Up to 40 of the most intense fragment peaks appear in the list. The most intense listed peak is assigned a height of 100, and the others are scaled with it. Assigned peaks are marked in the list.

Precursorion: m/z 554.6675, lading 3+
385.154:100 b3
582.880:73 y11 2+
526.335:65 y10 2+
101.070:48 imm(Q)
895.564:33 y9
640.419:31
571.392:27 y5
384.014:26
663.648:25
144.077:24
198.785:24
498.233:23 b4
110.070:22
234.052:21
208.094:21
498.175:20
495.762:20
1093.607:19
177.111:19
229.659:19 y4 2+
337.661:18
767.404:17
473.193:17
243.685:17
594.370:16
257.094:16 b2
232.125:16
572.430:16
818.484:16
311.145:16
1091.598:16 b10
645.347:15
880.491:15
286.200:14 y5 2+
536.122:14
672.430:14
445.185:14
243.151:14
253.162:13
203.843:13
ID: C[+39.9949]LQLLRPGGILAVLR 75%; another sequence or form 25%

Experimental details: The sample comes from Homo sapiens. Conditions of this sample: strain: HepaRG; material: differentiated HepaRG cells; genotype: vector control. Peptides were produced with trypsin as the protease. Note that the instrument was 6550 iFunnel Q-TOF LC/MS.